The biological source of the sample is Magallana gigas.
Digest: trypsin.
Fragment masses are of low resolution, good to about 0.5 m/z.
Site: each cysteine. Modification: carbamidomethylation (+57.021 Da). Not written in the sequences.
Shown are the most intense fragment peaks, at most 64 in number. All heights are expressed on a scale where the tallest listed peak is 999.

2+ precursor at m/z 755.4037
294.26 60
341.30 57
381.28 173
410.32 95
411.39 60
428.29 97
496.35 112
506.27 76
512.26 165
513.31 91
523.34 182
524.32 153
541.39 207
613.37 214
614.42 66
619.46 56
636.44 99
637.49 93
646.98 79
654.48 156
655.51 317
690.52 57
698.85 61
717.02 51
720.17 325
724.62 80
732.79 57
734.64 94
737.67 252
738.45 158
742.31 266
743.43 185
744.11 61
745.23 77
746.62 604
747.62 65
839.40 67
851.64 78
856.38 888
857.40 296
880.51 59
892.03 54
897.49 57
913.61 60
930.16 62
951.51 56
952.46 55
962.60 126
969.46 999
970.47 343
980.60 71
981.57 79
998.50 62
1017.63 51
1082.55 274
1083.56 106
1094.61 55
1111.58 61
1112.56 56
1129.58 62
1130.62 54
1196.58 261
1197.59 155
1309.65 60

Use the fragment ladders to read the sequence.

The precursor at m/z 755.4037, charge 2+, has a neutral mass of 1508.793 Da.

y ions, from the C-terminus, starting at water plus a proton (19.018):
y2 294.26: +275.24 = possibly C(+57.02) + D, or F + K/Q, or K/Q + M(+15.99)
y3 381.28: +87.02 = S
y4 512.26: +130.98 = M
y5 613.37: +101.11 = T
y6 742.31: +128.94 = E
y7 856.38: +114.07 = N
y8 969.46: +113.08 = L/I
y9 1082.55: +113.09 = L/I
y10 1196.58: +114.03 = N
y11 1309.65: +113.07 = L/I
The gap from the last y ion to the whole peptide (MH+) is 200.15, which corresponds to possibly A + E, or L/I + S, or T + V

Beginning at a proton (1.007), read the b ions from the N-terminus:
b(n) 428.29: +427.28 = a gap, left open
b(n) 541.39: +113.10 = L/I
b(n) 654.48: +113.09 = L/I
b(n) 897.49: +243.01 = possibly D + K/Q, or E + N, or G + W, or R + S
b(n) 998.50: +101.01 = T
b(n) 1129.58: +131.08 = M
Between the last b ion and the whole peptide (MH+ - H2O): 362.21 = a gap, left open

Partial sequence: [200.15 Da]LNLLNETMS[275.24 Da]. L stands for leucine or isoleucine, which have the same mass.

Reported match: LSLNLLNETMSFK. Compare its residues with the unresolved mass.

Gap 200.15 -> LS (200.116)
Gap 275.24 -> FK (275.163)
Total: 1508.791 Da calculated, 1508.793 Da from the precursor.

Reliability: 99%
Annotation: 294.26 [y2]; 381.28 [y3]; 512.26 [y4]; 613.37 [y5]; 742.31 [y6]; 856.38 [y7]; 969.46 [y8]; 1082.55 [y9]; 1196.58 [y10]; 1309.65 [y11]; 655.51 [y11++]; 698.85 [y12++]; 428.29 [b4]; 541.39 [b5]; 654.48 [b6]; 897.49 [b8]; 998.50 [b9]; 1129.58 [b10]; 839.40 [y7-NH3]; 951.51 [y8-H2O]; 410.32 [b4-H2O]; 523.34 [b5-H2O]; 636.44 [b6-H2O]; 880.51 [b8-NH3]; 980.60 [b9-H2O]; 981.57 [b9-NH3]; 1111.58 [b10-H2O]; 746.62 [precursor-H2O++]; 614.42 [y5 13C]; 857.40 [y7 13C]; 970.47 [y8 13C]; 1083.56 [y9 13C]; 1130.62 [b10 13C]; 1197.59 [y10 13C]